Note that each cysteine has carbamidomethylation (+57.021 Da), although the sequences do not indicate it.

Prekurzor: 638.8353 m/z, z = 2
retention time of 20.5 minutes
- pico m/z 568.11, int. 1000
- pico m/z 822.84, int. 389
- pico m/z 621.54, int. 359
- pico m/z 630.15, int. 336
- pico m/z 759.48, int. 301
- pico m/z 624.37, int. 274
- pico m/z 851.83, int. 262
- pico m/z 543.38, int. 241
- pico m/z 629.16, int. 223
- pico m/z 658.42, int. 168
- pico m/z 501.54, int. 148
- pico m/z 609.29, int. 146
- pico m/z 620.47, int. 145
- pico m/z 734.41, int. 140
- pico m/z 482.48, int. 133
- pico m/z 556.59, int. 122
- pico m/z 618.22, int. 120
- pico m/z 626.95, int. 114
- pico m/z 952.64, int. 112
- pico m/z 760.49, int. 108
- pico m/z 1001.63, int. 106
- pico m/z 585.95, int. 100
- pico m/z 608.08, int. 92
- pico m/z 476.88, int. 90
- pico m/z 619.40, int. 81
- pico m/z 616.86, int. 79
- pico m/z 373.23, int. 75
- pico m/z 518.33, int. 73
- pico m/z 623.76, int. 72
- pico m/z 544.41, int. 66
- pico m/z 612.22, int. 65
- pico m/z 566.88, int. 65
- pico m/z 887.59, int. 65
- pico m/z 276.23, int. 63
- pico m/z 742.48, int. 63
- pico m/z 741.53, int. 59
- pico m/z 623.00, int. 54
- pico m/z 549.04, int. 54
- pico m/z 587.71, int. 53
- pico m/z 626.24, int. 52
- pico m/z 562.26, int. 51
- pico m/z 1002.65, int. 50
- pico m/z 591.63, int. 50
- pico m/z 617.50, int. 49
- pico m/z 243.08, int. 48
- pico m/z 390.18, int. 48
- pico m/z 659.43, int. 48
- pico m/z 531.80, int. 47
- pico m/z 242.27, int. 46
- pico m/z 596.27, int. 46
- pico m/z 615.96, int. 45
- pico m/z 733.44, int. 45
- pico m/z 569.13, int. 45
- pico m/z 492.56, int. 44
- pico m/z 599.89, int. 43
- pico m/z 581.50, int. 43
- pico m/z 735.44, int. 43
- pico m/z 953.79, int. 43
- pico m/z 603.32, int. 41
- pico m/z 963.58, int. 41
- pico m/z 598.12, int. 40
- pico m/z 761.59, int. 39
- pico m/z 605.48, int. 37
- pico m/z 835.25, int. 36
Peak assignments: 543.38 (y5) | 658.42 (y6 +N[Deamidated]) | 759.48 (y7 +T) | 1001.63 (y9 +NK) | 501.54 (y9++) | 276.23 (b2 +FQ) | 390.18 (b3 +N) | 518.33 (b4 +K) | 619.40 (b5 +T) | 734.41 (b6 +N[Deamidated]) | 741.53 (y7-H2O) | 742.48 (y7-NH3) | 556.59 (y10-H2O++) | 630.15 (precursor-H2O++) | 544.41 (y5 isotope) | 659.43 (y6 isotope) | 735.44 (b6 isotope) | 760.49 (y7 isotope) | 1002.65 (y9 isotope)
Peptide: FQNKTN[Deamidated]GITPR (confidence 98%)
Calculated mass: 1275.6571 Da | Precursor mass error: -0.9 ppm | Cleavages seen: 5 of 10 | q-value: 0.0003

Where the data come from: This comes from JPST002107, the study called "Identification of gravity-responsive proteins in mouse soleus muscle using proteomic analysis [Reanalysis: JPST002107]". Species sampled: Mus musculus. Digestion was done with trypsin. The measurements used LTQ Orbitrap Elite as the mass spectrometer and CID for fragmentation. Expect fragment mass errors of up to 0.5 m/z.